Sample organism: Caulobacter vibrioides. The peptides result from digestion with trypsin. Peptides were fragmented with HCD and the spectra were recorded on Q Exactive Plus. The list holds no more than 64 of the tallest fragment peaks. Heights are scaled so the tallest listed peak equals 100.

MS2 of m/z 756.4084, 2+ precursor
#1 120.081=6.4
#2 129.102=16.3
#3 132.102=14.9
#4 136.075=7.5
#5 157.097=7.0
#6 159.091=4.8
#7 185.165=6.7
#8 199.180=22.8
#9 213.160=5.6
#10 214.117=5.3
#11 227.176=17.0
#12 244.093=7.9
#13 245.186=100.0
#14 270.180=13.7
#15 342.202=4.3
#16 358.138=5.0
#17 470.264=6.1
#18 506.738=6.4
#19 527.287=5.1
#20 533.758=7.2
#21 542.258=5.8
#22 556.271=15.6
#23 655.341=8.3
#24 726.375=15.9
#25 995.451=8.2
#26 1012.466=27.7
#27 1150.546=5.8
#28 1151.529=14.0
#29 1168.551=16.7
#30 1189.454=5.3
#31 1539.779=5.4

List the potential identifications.
LLDQGQAGDNVGVLL
Certainty: almost certain, 99%

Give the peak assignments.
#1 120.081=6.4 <unknown>
#2 129.102=16.3 <int. VG-CO>
#3 132.102=14.9 <y1>
#4 136.075=7.5 <unknown>
#5 157.097=7.0 <int. VG>
#6 159.091=4.8 <unknown>
#7 185.165=6.7 <int. VL-CO>
#8 199.180=22.8 <a2>
#9 213.160=5.6 <int. VL>
#10 214.117=5.3 <int. NV>
#11 227.176=17.0 <b2>
#12 244.093=7.9 <int. DQ>
#13 245.186=100.0 <y2>
#14 270.180=13.7 <int. GVL>
#15 342.202=4.3 <b3>
#16 358.138=5.0 <int. AGDN>
#17 470.264=6.1 <b4>
#18 506.738=6.4 <unknown>
#19 527.287=5.1 <b5>
#20 533.758=7.2 <unknown>
#21 542.258=5.8 <unknown>
#22 556.271=15.6 <unknown>
#23 655.341=8.3 <b6>
#24 726.375=15.9 <b7>
#25 995.451=8.2 <b10-NH3>
#26 1012.466=27.7 <b10>
#27 1150.546=5.8 <b12-H2O>
#28 1151.529=14.0 <b12-NH3>
#29 1168.551=16.7 <b12>
#30 1189.454=5.3 <unknown>
#31 1539.779=5.4 <unknown>